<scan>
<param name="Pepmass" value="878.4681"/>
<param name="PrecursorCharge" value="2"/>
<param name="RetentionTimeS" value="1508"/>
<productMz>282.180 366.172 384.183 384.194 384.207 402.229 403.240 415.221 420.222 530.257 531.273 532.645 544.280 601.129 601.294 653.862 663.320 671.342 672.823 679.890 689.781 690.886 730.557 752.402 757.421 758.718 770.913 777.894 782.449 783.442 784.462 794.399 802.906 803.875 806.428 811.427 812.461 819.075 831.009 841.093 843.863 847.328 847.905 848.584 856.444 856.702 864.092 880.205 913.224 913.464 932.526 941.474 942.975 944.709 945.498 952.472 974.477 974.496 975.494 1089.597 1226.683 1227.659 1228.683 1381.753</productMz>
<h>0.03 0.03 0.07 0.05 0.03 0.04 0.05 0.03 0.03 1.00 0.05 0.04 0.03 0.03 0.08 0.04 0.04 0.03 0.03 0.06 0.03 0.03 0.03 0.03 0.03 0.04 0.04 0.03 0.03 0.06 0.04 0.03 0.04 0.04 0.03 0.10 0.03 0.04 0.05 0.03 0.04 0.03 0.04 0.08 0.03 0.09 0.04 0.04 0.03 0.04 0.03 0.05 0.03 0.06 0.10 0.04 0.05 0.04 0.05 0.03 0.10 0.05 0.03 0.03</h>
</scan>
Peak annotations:
282.18  internal-PLA
402.23  b4
530.26  y6
544.28  internal-PPSVY
601.29  y7
653.86  b13-NH3^2
690.89  b14^2
782.45  b8
794.40  y9-NH3
811.43  y9
945.50  b9
974.50  y10
1226.68  b12
Best hit: AKTTPPSVYPLAPGSAAQ
Estimated confidence: fairly confident, 90%
Modified residues: none
Elemental formula: C79H126N20O25
Explained intensity: 44%
Backbone bonds with an ion: 6 of 17
Observed mass: 1754.922 Da

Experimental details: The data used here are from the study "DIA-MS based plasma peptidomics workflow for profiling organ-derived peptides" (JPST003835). Species of origin: Mus musculus. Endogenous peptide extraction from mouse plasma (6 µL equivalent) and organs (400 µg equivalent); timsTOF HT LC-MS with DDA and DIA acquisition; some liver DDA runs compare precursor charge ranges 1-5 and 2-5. Sample conditions: material: plasma; extract: endogenous peptide extract. Digestion protocol: none (no protease). The instrument was timsTOF HT.